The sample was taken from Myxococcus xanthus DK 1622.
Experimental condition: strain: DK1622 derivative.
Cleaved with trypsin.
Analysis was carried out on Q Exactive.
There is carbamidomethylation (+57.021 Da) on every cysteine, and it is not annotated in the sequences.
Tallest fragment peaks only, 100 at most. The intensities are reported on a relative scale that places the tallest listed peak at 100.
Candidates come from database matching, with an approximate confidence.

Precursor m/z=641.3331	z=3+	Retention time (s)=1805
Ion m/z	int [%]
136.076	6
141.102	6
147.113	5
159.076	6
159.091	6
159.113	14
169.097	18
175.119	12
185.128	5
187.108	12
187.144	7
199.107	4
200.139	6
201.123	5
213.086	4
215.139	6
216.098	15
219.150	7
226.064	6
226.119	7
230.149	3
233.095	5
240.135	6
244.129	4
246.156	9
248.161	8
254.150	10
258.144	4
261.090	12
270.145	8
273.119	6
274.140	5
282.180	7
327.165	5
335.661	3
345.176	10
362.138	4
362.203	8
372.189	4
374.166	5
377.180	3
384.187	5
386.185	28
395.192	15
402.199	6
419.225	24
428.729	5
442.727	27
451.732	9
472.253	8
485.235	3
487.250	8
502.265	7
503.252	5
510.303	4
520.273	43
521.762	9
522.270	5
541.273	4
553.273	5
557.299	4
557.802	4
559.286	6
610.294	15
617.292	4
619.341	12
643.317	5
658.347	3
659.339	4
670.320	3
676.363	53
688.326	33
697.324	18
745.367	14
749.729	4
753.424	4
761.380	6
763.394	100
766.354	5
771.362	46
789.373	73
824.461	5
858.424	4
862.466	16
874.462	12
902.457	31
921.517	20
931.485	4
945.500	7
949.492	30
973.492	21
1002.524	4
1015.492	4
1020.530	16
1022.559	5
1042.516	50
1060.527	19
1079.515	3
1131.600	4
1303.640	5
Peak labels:
- 147.113: y1
- 159.076: internal-AS
- 159.113: internal-SV-CO
- 169.097: internal-SV-H2O
- 185.128: internal-LA
- 187.108: internal-SV
- 187.144: internal-TL-CO
- 201.123: internal-LS
- 215.139: internal-TL
- 216.098: internal-NT
- 226.119: internal-VSG-H2O
- 230.149: y2-H2O
- 240.135: internal-ASV-H2O
- 244.129: internal-VSG
- 248.161: y2
- 258.144: internal-ASV
- 273.119: internal-TGN
- 274.140: internal-SVS
- 335.661: b6-H2O++
- 345.176: y3-NH3
- 362.203: y3
- 372.189: internal-VTGN
- 374.166: internal-TGNT
- 386.185: b7-H2O++
- 395.192: b7++
- 402.199: y4-NH3
- 419.225: y4
- 442.727: b8-H2O++
- 451.732: b8++
- 472.253: b4
- 487.250: b9++
- 502.265: y5-H2O
- 520.273: y5
- 521.762: b10-H2O++
- 541.273: b5-H2O
- 559.286: b5
- 619.341: y6
- 643.317: b13-H2O++
- 658.347: y7-H2O
- 659.339: y7-NH3
- 670.320: b6-H2O
- 676.363: y7
- 688.326: b6
- 761.380: a7
- 763.394: y8
- 771.362: b7-H2O
- 789.373: b7
- 862.466: y9
- 874.462: a8
- 902.457: b8
- 931.485: y10-H2O
- 945.500: a9
- 949.492: y10
- 973.492: b9
- 1002.524: y11-H2O
- 1020.530: y11
- 1042.516: b10-H2O
- 1060.527: b10
- 1303.640: b13
Assignment: RDLSSETLASVSGVTGNTK (confident, 99%)
Modifications: none | Explained intensity: 77% | Cleavages seen: 15 of 18 | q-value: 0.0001 | Protein match: TonB-dependent receptor (MXAN_4746, Q1D365) | Residues: 301-319 | Residues whose order the peaks leave open: R1-S4